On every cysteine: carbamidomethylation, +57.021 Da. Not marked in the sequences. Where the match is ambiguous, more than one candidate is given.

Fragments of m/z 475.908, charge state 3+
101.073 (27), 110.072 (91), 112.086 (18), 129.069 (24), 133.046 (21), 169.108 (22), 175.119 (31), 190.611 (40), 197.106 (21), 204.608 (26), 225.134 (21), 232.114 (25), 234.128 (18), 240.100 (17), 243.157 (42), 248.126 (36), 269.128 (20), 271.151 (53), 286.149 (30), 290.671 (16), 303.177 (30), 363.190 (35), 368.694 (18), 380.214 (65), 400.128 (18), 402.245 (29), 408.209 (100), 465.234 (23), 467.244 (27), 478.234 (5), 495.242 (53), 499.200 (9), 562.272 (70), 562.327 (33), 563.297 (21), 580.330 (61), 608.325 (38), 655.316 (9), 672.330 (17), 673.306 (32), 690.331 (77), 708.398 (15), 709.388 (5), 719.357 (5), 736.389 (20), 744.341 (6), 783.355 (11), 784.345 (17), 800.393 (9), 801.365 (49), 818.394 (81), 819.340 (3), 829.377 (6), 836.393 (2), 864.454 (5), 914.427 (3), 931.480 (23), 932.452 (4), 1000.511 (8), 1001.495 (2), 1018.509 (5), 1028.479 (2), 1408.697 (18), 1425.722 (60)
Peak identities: 175.119 y1 | 303.177 y2 | 402.245 y3 | 562.272 y4 | 690.331 y5 | 818.394 y6 | 931.480 y7 | 1018.509 y8 | 271.151 b3 | 408.209 b4 | 204.608 b4^2+ | 495.242 b5 | 248.126 b5^2+ | 608.325 b6 | 736.389 b7 | 368.694 b7^2+ | 286.149 y2-NH3 | 673.306 y5-NH3 | 801.365 y6-NH3 | 197.106 b2-NH3 | 719.357 b7-NH3 | 243.157 a3 | 380.214 a4 | 467.244 a5 | 580.330 a6 | 110.072 imm. H | 112.086 imm. R-NH3
Top hit: RGGHSLQQCVQR
ID confidence: 99%
Modifications: only the fixed ones
Chemical formula: C56H96N24O18S
Theoretical neutral mass: 1424.7055 Da
Observed mass: 1424.702 Da
Order taken from the database: R1-G3

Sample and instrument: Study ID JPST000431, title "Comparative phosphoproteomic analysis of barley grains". Sample details: organism: Hordeum vulgare; material: seed embryo; extract: phosphopeptide enrichment (HAMMOC). The protease used was trypsin. Tandem mass spectra were obtained on TripleTOF 5600.